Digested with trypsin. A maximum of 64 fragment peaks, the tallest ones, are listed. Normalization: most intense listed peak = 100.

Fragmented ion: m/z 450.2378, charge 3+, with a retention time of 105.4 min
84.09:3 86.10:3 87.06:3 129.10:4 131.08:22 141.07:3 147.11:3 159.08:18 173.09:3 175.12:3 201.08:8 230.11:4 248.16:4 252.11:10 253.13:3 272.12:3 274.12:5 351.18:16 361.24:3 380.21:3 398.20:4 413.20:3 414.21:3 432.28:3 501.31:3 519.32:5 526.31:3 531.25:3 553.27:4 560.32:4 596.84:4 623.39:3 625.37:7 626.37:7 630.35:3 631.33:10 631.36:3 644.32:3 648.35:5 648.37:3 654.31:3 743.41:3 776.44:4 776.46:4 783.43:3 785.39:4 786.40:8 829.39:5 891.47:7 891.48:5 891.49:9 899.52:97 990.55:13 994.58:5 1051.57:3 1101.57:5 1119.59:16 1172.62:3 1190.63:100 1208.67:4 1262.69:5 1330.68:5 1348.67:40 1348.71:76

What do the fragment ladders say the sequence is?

Converting the precursor at m/z 450.2378 (3+) to neutral mass gives 1347.692 Da.

y series, C-terminal end first, starting from the mass of water plus a proton (19.018):
y1 147.11: +128.09 = K
y2 248.16: +101.05 = T
y3 361.24: +113.08 = L/I
y4 432.28: +71.04 = A
y5 519.32: +87.04 = S
y6 648.35: +129.03 = E
y7 776.46: +128.11 = K
y8 891.48: +115.02 = D
y9 990.55: +99.07 = V
y10 1119.59: +129.04 = E
y11 1190.63: +71.04 = A
Interval from the last y ion to the full peptide (MH+): 158.07 = a gap that fits A + S, or G + T (order open)

b ladder, starting at 1.007 for a proton, read from the N-terminus:
b2 159.08: +158.07 = a gap that fits A + S, or G + T (order open)
b3 230.11: +71.03 = A

Reading, N- to C-terminus: <158.07>AEVDKESALTK (unresolved stretches are given as masses). L = Leu or Ile.

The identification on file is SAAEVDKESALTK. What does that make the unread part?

SA weighs 158.069, for the gap of 158.07.
Its calculated mass is 1347.688 Da, and the precursor gives 1347.692.

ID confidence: 0.99
Explained peaks:
147.11,y1
248.16,y2
361.24,y3
432.28,y4
519.32,y5
648.35,y6
776.46,y7
891.48,y8
990.55,y9
1119.59,y10
1190.63,y11
631.33,y12^2
159.08,b2
230.11,b3
351.18,b7^2
129.10,y1-18
501.31,y5-18
630.35,y6-18
380.21,y7-17^2
1101.57,y10-18
1172.62,y11-18
141.07,b2-18
131.08,a2
1348.71,prec
86.10,Imm-L/I